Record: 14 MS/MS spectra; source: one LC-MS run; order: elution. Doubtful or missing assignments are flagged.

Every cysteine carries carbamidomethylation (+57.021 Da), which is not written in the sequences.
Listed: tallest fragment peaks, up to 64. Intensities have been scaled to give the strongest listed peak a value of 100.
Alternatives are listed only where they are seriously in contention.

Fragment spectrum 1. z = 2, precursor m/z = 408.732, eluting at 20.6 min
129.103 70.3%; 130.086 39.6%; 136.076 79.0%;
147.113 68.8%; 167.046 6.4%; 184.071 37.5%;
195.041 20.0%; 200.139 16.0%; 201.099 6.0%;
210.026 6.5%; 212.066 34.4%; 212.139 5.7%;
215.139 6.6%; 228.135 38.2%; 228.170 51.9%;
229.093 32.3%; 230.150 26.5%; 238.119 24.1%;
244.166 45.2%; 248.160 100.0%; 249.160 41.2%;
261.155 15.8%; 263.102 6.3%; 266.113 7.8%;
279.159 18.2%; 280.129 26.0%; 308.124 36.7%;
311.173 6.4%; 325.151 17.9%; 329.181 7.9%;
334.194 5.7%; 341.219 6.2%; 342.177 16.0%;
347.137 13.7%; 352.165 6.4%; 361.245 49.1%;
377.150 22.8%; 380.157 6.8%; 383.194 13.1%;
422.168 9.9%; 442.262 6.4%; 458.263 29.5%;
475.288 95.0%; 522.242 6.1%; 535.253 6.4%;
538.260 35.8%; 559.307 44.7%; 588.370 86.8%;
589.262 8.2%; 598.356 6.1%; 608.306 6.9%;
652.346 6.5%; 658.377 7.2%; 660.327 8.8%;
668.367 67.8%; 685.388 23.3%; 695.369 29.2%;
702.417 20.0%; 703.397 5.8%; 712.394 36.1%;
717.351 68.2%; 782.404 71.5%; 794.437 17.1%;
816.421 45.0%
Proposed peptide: NNLNITK (95%)
Modifications: none
Theoretical neutral mass: 815.4501 Da
Measured neutral mass: 815.449 Da
Identified fragments: y1-18 129.103 | y1-17 130.086 | y1 147.113 | a2 201.099 | b2-17 212.066 | b2 229.093 | y2-18 230.150 | y2 248.160 | int NIT-18 311.173 | b3-17 325.151 | int NIT 329.181 | int LNI 341.219 | b3 342.177 | y3 361.245 | y4-17 458.263 | y4 475.288 | y5 588.370 | b6-18 652.346 | y6-17 685.388 | y6 702.417

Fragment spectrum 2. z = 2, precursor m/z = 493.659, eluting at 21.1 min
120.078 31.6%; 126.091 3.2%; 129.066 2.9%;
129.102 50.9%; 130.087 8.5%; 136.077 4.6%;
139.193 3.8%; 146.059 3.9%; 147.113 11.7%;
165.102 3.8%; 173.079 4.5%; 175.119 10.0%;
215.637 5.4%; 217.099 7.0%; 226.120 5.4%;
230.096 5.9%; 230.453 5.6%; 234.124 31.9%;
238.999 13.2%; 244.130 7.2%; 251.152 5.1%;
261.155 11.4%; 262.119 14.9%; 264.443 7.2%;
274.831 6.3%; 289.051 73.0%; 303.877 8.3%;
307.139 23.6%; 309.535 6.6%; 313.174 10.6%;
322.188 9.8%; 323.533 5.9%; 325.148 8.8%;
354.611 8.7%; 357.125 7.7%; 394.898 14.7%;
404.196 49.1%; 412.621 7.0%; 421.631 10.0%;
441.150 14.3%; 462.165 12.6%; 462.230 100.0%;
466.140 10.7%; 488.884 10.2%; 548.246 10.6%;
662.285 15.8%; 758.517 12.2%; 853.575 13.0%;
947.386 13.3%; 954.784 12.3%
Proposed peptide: not identified
Measured neutral mass: 985.303 Da

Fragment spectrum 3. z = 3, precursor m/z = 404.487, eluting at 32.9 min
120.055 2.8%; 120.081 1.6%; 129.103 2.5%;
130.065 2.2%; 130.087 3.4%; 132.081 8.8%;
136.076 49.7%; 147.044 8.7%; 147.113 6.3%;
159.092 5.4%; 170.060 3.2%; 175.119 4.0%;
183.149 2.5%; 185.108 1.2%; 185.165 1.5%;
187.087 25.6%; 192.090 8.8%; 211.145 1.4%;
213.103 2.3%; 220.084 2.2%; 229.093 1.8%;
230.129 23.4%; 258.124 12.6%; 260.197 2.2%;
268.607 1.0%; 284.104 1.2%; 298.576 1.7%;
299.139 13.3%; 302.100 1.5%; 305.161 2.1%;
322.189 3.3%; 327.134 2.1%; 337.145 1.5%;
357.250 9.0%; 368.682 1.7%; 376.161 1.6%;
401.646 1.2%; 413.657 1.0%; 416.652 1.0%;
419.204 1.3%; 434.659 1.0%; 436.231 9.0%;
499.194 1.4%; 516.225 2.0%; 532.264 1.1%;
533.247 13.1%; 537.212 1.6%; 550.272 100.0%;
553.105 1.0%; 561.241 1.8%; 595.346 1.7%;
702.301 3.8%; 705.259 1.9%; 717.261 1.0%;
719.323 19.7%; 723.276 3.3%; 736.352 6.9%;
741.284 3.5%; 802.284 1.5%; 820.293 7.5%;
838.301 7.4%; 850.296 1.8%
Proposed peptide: no confident match
Measured neutral mass: 1210.439 Da

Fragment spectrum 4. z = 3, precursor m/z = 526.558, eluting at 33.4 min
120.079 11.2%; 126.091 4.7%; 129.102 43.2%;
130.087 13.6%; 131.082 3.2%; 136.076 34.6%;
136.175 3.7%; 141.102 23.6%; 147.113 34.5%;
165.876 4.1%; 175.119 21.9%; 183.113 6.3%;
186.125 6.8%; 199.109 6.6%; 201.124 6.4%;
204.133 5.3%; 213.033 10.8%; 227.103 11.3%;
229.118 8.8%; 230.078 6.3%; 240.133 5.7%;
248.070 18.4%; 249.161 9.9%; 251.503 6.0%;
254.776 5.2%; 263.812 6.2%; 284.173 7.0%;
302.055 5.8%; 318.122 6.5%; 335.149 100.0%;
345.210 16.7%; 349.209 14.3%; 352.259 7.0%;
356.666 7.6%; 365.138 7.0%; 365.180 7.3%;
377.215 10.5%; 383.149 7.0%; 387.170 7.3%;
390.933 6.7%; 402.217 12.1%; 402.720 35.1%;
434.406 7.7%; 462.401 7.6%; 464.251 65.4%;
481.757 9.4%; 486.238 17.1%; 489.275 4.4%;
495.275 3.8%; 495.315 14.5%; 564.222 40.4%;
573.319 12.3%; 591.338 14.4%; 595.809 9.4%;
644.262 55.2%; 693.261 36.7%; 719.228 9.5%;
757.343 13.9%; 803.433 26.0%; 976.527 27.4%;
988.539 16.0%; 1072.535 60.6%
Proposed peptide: NMHFNLQENDCR (98%)
Modifications: only the fixed ones
Theoretical neutral mass: 1576.6511 Da
Protein's organism: Plasmodium falciparum
Measured neutral mass: 1576.652 Da
Identified fragments: imm. F 120.079 | y1 175.119 | y2-17 318.122 | y2 335.149 | b3-18 365.138 | b3 383.149 | y4 564.222 | b5 644.262 | y5 693.261 | b6 757.343

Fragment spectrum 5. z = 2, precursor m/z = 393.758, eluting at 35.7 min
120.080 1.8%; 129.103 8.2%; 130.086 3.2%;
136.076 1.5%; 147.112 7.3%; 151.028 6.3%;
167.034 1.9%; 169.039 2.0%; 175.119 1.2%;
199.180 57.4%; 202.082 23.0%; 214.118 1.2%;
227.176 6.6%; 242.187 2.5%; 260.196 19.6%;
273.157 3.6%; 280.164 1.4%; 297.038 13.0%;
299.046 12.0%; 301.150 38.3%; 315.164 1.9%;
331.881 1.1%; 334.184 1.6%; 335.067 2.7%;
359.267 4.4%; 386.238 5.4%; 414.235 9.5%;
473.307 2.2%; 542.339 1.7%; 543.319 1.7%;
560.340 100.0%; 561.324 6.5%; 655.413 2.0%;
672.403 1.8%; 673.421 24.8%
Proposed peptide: LISNVLK (95%)
Modifications: none
Theoretical neutral mass: 785.5011 Da
Measured neutral mass: 785.501 Da
Identified fragments: y1-18 129.103 | y1-17 130.086 | y1 147.112 | a2 199.180 | int SN 202.082 | int NV 214.118 | b2 227.176 | y2-18 242.187 | y2 260.196 | int SNV 301.150 | int ISN 315.164 | y3 359.267 | int ISNV 414.235 | y4 473.307 | y5 560.340 | y6-18 655.413 | y6 673.421

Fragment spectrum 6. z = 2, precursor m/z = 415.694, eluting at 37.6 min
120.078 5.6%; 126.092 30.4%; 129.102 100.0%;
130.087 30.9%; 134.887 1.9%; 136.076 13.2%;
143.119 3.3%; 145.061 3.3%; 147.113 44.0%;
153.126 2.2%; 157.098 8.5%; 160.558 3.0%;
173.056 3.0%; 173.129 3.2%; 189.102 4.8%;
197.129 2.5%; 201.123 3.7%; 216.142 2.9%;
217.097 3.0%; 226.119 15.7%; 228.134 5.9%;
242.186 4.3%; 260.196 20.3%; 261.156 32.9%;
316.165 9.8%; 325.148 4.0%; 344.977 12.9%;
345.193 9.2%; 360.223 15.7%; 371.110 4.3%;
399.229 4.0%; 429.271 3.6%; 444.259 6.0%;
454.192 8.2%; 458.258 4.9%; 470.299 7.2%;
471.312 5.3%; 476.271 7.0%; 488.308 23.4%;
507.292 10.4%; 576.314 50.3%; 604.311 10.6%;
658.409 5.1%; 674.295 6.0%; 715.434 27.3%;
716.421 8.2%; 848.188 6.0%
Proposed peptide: unassigned
Measured neutral mass: 829.373 Da

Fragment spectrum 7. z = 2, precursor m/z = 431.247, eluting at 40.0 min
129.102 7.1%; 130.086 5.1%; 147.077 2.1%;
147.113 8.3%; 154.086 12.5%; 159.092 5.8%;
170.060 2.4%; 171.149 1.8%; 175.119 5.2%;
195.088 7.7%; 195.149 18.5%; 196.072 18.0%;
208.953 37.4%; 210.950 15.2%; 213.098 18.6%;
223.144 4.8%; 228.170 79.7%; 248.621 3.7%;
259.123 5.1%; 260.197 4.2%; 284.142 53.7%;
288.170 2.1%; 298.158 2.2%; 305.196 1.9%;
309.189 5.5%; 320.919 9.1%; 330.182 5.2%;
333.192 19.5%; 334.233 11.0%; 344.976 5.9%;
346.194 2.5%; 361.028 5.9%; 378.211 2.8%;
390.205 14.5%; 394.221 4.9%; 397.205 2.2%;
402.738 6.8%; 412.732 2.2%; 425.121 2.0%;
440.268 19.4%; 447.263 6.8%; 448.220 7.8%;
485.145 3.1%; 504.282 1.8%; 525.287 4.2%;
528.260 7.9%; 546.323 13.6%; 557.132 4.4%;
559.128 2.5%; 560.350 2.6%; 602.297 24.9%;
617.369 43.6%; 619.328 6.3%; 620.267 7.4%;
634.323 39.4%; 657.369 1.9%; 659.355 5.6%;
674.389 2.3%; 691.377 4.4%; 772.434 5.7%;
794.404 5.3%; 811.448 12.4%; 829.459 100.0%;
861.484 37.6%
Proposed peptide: unknown
Measured neutral mass: 860.479 Da

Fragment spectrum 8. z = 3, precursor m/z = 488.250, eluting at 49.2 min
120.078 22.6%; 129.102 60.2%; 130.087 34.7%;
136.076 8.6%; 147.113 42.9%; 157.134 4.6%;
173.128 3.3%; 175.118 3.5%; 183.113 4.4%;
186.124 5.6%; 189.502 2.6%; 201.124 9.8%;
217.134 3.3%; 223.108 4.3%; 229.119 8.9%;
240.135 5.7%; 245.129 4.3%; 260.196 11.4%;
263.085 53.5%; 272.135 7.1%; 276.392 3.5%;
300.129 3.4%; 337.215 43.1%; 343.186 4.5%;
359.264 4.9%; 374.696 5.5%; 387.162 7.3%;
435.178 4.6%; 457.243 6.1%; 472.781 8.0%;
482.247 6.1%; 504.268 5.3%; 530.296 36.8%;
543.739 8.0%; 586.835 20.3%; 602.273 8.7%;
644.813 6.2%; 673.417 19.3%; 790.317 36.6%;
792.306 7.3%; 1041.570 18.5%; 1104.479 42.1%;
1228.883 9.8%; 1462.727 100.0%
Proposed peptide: no confident match
Measured neutral mass: 1461.728 Da

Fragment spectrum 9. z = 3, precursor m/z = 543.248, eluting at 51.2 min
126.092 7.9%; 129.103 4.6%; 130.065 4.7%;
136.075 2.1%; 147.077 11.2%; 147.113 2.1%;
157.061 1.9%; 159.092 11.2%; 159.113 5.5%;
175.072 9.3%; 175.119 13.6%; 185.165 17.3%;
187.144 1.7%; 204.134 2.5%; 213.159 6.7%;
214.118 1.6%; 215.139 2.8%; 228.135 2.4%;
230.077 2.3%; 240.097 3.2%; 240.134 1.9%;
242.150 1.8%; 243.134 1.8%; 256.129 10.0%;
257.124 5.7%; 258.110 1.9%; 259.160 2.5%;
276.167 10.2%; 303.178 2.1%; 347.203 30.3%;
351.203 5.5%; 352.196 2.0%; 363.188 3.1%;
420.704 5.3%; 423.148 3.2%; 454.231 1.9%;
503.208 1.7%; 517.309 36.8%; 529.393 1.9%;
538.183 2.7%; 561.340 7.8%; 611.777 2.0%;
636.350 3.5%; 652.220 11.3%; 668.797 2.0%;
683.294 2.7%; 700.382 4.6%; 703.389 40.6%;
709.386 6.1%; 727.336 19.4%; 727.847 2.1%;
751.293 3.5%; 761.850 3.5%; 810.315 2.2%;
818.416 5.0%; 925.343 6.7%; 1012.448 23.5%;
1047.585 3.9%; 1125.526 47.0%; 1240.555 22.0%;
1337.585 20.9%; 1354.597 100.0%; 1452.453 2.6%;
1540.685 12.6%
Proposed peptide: not identified
Measured neutral mass: 1626.722 Da

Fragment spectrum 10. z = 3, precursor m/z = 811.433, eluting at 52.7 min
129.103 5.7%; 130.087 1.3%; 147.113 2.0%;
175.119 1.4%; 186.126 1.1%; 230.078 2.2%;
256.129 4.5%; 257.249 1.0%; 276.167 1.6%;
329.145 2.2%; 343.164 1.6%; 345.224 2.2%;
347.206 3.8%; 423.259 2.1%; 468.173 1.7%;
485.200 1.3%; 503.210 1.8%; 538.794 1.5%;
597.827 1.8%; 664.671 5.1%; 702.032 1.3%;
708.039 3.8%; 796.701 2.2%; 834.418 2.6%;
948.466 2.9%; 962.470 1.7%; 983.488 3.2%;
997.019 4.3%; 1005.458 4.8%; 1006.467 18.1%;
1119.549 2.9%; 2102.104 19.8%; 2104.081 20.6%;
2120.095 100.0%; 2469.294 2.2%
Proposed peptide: not identified
Measured neutral mass: 2431.277 Da

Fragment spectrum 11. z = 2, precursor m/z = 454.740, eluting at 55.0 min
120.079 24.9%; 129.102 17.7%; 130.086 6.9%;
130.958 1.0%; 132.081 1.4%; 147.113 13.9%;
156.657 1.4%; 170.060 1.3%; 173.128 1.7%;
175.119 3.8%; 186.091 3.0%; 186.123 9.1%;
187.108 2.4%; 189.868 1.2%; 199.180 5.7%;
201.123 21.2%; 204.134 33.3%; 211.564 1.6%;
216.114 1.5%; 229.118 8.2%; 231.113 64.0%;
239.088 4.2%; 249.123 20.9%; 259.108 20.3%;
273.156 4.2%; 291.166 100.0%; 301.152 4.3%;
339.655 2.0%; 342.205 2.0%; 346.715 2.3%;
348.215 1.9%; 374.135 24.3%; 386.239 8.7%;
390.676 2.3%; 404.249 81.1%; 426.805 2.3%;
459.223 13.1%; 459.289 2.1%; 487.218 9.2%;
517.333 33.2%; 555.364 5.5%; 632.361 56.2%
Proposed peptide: EFDLLSGK (99%)
Modifications: none
Theoretical neutral mass: 907.4651 Da
Protein's organism: Plasmodium falciparum
Measured neutral mass: 907.465 Da
Identified fragments: imm. F 120.079 | y1-18 129.102 | y1-17 130.086 | y1 147.113 | int LS-28 173.128 | y2-18 186.123 | y2-17 187.108 | int LS 201.123 | y2 204.134 | int DL 229.118 | a2 249.123 | b2-18 259.108 | y3-18 273.156 | y3 291.166 | int DLL 342.205 | b3-18 374.135 | y4-18 386.239 | y4 404.249 | b4-18 487.218 | y5 517.333 | y6 632.361

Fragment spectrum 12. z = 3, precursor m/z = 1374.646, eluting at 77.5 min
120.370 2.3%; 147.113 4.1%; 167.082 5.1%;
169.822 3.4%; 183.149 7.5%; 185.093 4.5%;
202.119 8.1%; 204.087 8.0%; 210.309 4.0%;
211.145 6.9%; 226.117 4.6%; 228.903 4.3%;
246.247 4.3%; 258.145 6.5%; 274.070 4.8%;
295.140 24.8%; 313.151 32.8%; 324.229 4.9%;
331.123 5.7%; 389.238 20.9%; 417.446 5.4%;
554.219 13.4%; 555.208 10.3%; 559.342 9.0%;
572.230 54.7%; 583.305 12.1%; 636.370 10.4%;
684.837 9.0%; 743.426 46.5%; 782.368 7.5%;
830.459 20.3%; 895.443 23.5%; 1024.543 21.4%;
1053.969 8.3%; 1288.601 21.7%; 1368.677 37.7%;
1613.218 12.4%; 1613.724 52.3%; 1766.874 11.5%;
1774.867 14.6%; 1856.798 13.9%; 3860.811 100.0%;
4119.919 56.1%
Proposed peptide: unknown
Measured neutral mass: 4120.916 Da

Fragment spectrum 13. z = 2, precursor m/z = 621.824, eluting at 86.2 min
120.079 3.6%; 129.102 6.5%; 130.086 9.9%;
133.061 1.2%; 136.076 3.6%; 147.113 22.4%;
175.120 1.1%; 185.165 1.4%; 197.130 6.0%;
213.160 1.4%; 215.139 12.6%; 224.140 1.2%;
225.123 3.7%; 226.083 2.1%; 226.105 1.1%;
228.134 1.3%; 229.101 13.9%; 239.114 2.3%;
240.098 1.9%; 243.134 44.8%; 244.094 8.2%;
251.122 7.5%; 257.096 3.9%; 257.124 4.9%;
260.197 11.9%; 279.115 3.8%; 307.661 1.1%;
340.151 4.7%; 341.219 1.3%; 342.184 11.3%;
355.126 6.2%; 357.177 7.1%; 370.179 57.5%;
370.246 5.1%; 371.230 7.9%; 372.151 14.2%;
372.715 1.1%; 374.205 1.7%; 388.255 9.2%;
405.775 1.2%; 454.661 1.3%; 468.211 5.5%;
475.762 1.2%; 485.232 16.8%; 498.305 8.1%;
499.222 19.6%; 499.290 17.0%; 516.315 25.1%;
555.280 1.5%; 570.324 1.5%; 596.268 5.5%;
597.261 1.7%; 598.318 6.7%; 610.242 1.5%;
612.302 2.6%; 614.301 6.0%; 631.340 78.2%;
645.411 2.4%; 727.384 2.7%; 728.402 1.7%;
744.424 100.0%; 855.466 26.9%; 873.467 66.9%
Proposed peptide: no peptide assigned
Measured neutral mass: 1241.633 Da

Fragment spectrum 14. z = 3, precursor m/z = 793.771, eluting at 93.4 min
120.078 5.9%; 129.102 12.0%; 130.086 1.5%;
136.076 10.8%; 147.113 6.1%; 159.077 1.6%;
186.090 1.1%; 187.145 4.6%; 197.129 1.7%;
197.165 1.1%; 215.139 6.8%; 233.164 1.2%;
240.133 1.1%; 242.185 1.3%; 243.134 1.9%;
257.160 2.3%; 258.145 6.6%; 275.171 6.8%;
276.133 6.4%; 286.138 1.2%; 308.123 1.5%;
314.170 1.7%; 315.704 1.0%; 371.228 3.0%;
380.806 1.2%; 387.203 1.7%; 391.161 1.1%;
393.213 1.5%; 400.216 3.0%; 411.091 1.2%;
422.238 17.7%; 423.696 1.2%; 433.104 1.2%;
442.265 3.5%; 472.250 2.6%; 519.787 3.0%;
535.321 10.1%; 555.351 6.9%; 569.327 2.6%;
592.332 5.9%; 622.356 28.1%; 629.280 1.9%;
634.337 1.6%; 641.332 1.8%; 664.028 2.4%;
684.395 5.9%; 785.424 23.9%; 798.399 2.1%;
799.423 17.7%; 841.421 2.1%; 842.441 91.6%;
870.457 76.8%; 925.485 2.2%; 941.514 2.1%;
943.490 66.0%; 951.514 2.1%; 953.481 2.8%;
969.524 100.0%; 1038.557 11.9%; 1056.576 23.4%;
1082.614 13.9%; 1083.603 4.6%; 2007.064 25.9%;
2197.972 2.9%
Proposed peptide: no reliable match
Measured neutral mass: 2378.291 Da

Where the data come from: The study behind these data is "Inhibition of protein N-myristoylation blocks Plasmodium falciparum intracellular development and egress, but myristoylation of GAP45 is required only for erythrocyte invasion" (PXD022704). Organism(s): Plasmodium falciparum 3D7. Saponin-lysed parasites; YnMyr-labelled proteins clicked to AzTB biotin, neutravidin-enriched, reduced, alkylated, on-bead trypsin digested, StageTip desalted; nanoLC C18 50 cm, Q Exactive DDA HCD, label-free quantification. Conditions of this sample: strain: 3D7; material: schizont-stage parasites (saponin-lysed infected erythrocytes); treatment: vehicle (DMSO); time: 11 hours labelling, 34 to 45 hours post-invasion; medium: RPMI 1640 with Albumax II; extract: YnMyr-labelled proteins, neutravidin enriched. The sample was digested using trypsin. Mass spectrometer: Q Exactive.